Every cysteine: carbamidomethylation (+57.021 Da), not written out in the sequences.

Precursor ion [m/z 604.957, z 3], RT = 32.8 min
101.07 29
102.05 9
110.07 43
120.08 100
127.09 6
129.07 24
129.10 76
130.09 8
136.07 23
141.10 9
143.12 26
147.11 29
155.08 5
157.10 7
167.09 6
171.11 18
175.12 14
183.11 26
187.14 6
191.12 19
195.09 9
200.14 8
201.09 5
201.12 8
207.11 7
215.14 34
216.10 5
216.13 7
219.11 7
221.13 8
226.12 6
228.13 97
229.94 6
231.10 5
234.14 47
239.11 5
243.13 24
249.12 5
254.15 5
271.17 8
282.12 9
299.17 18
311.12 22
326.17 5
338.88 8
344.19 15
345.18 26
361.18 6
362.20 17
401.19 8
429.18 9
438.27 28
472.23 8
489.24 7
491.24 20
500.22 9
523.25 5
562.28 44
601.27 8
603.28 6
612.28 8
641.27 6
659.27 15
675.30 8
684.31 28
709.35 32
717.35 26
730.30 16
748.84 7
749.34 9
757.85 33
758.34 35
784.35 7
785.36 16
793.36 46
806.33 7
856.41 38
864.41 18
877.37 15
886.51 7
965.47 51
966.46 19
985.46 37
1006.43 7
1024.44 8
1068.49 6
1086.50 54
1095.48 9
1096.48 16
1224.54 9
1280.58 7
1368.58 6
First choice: AGVAFSGHTEFFAEQSK (prob. 0.99)
PTMs: none
Elemental formula: C82H117N21O26
Monoisotopic mass: 1811.8479 Da
Intensity explained: 65%
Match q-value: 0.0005
Taxon: Vibrio cholerae
Precursor neutral mass: 1811.849 Da
Order taken from the database: A1-G2
Peak annotations: a2 = 101.07, imm. E = 102.05, imm. H = 110.07, imm. F = 120.08, b2 = 129.07, y1-H2O = 129.10, y1-NH3 = 130.09, internal-VA-CO = 143.12, y1 = 147.11, internal-GV = 157.10, internal-GH-CO = 167.09, internal-VA = 171.11, internal-AF-CO = 191.12, internal-GH = 195.09, a3 = 200.14, internal-AE = 201.09, internal-QS = 216.10, y2-H2O = 216.13, internal-AF = 219.11, b3 = 228.13, internal-TE = 231.10, y2 = 234.14, internal-HT = 239.11, a4 = 271.17, internal-SGH = 282.12, b4 = 299.17, y3-H2O = 344.19, y3-NH3 = 345.18, y3 = 362.20, internal-FSGH = 429.18, y4 = 491.24, y5 = 562.28, y10-H2O 2+ = 603.28, y10 2+ = 612.28, y12-H2O 2+ = 675.30, y12 2+ = 684.31, y6 = 709.35, y13-H2O 2+ = 748.84, y13-H2O 2+ M+1 = 749.34, y13 2+ = 757.85, y14-H2O 2+ = 784.35, y14 2+ = 793.36, y7 = 856.41, y8 = 985.46, y9-H2O = 1068.49, y9 = 1086.50, y11 = 1280.58

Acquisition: Species of origin: Vibrio cholerae O1 biovar El Tor str. N16961. Digestion enzyme: trypsin. Mass spectrometer Q Exactive Plus, fragmentation HCD.